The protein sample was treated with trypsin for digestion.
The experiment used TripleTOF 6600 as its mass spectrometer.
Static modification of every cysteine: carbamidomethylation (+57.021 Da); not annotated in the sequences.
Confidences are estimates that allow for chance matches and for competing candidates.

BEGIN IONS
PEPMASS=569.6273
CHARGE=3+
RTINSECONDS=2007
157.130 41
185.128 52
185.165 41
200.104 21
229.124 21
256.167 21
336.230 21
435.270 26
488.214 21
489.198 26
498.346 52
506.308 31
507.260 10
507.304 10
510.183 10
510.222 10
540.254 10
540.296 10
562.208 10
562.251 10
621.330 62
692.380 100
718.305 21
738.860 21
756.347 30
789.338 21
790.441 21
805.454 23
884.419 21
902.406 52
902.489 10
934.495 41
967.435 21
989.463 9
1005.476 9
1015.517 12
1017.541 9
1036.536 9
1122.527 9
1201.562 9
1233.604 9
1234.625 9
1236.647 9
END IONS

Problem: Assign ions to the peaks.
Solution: 435.27 y3+ | 506.31 y4+ | 621.33 y5+ | 692.38 y6+ | 805.45 y7+ | 934.50 y8+ | 185.13 b2+ | 256.17 b3+ | 902.41 b9+ | 1015.52 b10+ | 1201.56 b12+ | 1017.54 y9-H2O+ | 756.35 b8-NH3+ | 884.42 b9-H2O+ | 200.10 int AQ

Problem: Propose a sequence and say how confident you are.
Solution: AIAQSNSTEIADALFR, 99%